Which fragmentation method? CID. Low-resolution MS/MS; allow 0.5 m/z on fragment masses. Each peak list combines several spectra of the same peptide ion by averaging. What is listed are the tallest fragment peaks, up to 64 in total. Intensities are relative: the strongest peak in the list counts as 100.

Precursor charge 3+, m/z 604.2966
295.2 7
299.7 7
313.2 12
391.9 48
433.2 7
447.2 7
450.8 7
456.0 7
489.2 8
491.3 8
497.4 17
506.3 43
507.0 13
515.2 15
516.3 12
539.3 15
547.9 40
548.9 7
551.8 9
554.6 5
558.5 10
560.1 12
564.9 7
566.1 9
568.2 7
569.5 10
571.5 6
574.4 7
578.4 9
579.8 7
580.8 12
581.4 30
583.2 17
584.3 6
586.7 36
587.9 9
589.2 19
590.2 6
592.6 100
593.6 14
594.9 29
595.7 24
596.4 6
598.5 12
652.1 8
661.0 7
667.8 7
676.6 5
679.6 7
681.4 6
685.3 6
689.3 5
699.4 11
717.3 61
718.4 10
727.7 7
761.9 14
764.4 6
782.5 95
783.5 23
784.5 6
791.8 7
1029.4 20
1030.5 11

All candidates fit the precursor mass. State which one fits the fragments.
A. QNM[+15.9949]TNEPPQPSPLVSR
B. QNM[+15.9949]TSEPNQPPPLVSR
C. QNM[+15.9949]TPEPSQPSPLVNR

Candidate C: QNM[+15.9949]TPEPSQPSPLVNR. b and y ions that find a matching peak: 5 for A, 6 for B and 13 for C.

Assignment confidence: 99%
Annotation:
| m/z | ion |
|---|---|
| 299.7 | y5(2+) |
| 391.9 | y7(2+) |
| 456.0 | y8(2+) |
| 491.3 | b4 |
| 506.3 | b9-18(2+) |
| 515.2 | b9(2+) |
| 547.9 | y10(2+) |
| 581.4 | y5-17 |
| 652.1 | y12-18(2+) |
| 661.0 | y12(2+) |
| 685.3 | y6 |
| 699.4 | b6-18 |
| 717.3 | b6 |
| 718.4 | b6 isotope |
| 761.9 | b14(2+) |
| 764.4 | y7-18 |
| 782.5 | y7 |
| 783.5 | y7 isotope |
| 1029.4 | b9 |
| 1030.5 | b9 isotope |